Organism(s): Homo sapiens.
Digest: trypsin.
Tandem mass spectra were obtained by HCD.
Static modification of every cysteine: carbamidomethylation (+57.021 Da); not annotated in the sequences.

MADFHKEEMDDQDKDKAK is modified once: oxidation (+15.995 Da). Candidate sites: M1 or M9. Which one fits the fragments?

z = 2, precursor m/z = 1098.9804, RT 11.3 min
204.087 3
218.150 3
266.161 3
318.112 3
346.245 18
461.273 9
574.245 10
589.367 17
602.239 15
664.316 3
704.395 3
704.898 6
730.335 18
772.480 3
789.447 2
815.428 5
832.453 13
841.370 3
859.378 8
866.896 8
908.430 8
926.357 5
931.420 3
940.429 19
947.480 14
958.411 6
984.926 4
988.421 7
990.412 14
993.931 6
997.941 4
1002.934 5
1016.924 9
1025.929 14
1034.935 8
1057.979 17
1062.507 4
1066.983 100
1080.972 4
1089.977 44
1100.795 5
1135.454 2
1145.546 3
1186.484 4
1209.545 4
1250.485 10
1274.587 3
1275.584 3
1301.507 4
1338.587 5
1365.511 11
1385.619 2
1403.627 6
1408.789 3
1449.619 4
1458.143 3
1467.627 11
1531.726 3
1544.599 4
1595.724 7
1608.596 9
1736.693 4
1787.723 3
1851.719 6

M9 fits b5+ at 602.239, b6+ at 730.335 and y15++ at 940.429; the alternative, M1, fails to. The modification is placed on M9, which gives MADFHKEEM(ox)DDQDKDKAK.

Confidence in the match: very high, 99%
Ions assigned:
1066.98 precursor-CH4SO++
1089.98 precursor-H2O++
940.43 y15++
346.25 y3+
730.34 b6+
589.37 y5+
602.24 b5+
947.48 y8+
1025.93 b17++
990.41 b16++
832.45 y7+
1467.63 y12+
1365.51 b11+
574.25 a5+
1250.49 b10+
461.27 y4+
1608.60 b13+
1016.92 b17-H2O++
859.38 b7+
866.90 y14++
908.43 y15-CH4SO++
988.42 b8+
1595.72 y13+
1851.72 b15+
1403.63 y12-CH4SO+
815.43 y7-NH3+
1338.59 y11+
926.36 b15++
1062.51 y9+
1736.69 b14+
1186.48 b10-CH4SO+
1209.55 y10+
1544.60 b13-CH4SO+
997.94 y16++
1449.62 y12-H2O+
1301.51 b11-CH4SO+
318.11 b3+
841.37 b7-H2O+
704.40 y6+
1531.73 y13-CH4SO+
1787.72 b15-CH4SO+
1275.58 y11-CH4SO+ M+1
1145.55 y10-CH4SO+
218.15 y2+
931.42 y15-H2O++
1274.59 y11-CH4SO+
266.16 int(HK)
1135.45 b9+